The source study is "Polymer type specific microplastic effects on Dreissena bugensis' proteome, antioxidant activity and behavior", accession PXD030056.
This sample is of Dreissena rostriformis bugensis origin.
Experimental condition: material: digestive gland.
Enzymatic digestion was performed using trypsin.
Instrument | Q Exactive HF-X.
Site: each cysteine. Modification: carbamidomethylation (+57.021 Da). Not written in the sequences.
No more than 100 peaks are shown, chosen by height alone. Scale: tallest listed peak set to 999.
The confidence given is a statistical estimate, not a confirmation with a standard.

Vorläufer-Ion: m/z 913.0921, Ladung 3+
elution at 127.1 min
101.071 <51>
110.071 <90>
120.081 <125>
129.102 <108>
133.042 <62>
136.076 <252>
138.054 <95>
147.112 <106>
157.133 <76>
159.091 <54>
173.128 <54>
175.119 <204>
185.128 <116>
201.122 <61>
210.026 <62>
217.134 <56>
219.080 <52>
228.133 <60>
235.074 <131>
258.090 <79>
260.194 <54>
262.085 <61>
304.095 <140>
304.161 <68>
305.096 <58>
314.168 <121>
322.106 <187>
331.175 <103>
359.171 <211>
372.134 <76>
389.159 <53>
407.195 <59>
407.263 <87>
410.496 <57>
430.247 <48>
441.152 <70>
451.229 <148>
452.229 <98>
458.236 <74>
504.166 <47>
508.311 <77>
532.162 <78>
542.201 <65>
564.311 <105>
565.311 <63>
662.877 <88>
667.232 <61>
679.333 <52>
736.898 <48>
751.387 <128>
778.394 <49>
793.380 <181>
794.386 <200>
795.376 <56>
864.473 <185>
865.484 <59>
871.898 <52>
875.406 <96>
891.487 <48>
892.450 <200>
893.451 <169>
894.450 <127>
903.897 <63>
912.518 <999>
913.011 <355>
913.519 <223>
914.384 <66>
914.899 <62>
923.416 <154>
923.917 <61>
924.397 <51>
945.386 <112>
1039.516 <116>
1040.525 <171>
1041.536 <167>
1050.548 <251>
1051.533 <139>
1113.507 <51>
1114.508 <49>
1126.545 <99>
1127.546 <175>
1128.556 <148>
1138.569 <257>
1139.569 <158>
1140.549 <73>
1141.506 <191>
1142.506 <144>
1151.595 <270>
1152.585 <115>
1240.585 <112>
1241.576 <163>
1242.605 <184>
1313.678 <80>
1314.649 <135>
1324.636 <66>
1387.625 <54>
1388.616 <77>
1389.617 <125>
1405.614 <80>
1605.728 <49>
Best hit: LAELNSYTPCNCYTGELNETFLK
Conf.: 0.99
Other contenders: -
Modifications: only the fixed ones
Molecular formula: C119H181N29O41S2
Calculated mass: 2736.2411 Da
Error: +4.9 ppm
Share of listed intensity explained: 28%
Backbone bonds with an ion: 12 of 22
Source protein: E1 ubiquitin-activating enzyme (DPMN_121144, A0A9D4JP70)
Order taken from the database: L1-A2, L4-T8, P9-C12, G15-E16, N18-E19
What each peak is: 147.112: y1; 260.194: y2; 407.263: y3; 508.311: y4; 751.387: y6; 864.473: y7; 1050.548: y9; 1151.595: y10; 1314.649: y11; 923.416: y15 2+; 185.128: b2; 314.168: b3; 892.450: b8; 129.102: y1-H2O; 914.899: y15-NH3 2+; 875.406: b8-NH3; 157.133: a2; 372.134: int. PCN; 532.162: int. PCNC; 120.081: immonium F; 133.042: immonium C(cam); 136.076: immonium Y; 865.484: y7 M+1; 893.451: b8 M+1; 894.450: b8 M+2; 923.917: y15 2+ M+1